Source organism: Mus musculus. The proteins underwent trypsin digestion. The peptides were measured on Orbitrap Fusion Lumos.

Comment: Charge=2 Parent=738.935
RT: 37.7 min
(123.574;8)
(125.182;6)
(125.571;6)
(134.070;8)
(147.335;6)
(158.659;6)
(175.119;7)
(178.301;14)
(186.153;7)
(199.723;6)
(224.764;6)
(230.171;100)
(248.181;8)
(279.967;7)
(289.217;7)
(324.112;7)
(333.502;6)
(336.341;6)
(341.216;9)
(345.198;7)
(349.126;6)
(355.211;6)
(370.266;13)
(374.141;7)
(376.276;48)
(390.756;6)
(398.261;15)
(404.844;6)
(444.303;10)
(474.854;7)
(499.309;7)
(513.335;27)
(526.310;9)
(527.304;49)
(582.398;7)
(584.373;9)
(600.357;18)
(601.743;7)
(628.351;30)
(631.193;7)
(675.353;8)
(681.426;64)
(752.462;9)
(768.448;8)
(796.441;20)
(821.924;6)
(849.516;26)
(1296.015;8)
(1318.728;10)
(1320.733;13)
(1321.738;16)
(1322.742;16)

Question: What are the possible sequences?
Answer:
* (+229.16)-PAETPAPAHK(+229.16) (confidence 99%)

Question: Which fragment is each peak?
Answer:
y1 376.276
y2 513.335
y3 584.373
y4 681.426
y5 752.462
y6 849.516
b2 398.261
b3 527.304
b4 628.351
b6 796.441
a2 370.266
a3 499.309
a4 600.357
a6 768.448
whole tag 230.171

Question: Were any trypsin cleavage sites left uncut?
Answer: The peptide contains none.

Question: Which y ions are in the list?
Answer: y1, y2, y3, y4, y5 and y6.